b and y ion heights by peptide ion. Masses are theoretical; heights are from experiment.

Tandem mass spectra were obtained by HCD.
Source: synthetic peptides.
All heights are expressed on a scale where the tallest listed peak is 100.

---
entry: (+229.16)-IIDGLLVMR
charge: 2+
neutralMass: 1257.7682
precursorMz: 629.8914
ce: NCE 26
mzs: [175.119, 306.159, 343.254, 405.228, 456.338, 518.312, 571.365, 628.387, 688.417, 741.471, 803.444, 854.555, 916.528, 953.623, 1084.664]
intensities: [30, 3, 33, 3, 13, 3, 100, 2, 98, 15, 14, 24, 33, 27, 17]
ann: ["y1", "y2", "b1", "y3", "b2", "y4", "b3", "b4", "y6", "b5", "y7", "b6", "y8", "b7", "b8"]

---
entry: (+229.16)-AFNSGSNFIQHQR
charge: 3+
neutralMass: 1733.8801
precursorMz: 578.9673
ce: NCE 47
mzs: [175.119, 220.622, 301.207, 303.178, 440.236, 448.276, 562.319, 568.295, 649.351, 681.379, 706.372, 793.404, 828.448, 907.447, 942.490]
intensities: [68, 5, 91, 38, 43, 100, 70, 50, 26, 33, 35, 23, 9, 28, 4]
ann: ["y1", "y3²⁺", "b1", "y2", "y3", "b2", "b3", "y4", "b4", "y5", "b5", "b6", "y6", "b7", "y7"]

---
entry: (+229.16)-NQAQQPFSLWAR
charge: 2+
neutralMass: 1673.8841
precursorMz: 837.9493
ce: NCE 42
mzs: [175.119, 246.156, 344.213, 432.235, 472.272, 543.309, 545.319, 632.352, 671.367, 779.420, 799.426, 876.473, 1004.531, 1130.579, 1132.590, 1203.627, 1331.686]
intensities: [89, 18, 85, 21, 86, 69, 15, 12, 80, 8, 100, 52, 14, 9, 10, 16, 8]
ann: ["y1", "y2", "b1", "y3", "b2", "b3", "y4", "y5", "b4", "y6", "b5", "y7", "y8", "b8", "y9", "y10", "y11"]

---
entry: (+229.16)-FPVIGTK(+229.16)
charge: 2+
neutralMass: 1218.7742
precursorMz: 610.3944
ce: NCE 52
mzs: [376.276, 377.239, 474.291, 477.323, 534.345, 573.360, 647.429, 686.444, 746.497, 843.550]
intensities: [51, 100, 26, 20, 54, 16, 25, 2, 5, 6]
ann: ["y1", "b1", "b2", "y2", "y3", "b3", "y4", "b4", "y5", "y6"]

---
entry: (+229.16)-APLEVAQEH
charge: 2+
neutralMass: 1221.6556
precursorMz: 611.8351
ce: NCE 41
mzs: [156.077, 285.119, 301.207, 398.260, 413.178, 484.215, 511.344, 583.283, 640.387, 739.455, 810.492, 938.551, 1067.593]
intensities: [96, 8, 48, 7, 1, 4, 21, 1, 100, 34, 21, 6, 2]
ann: ["y1", "y2", "b1", "b2", "y3", "y4", "b3", "y5", "b4", "b5", "b6", "b7", "b8"]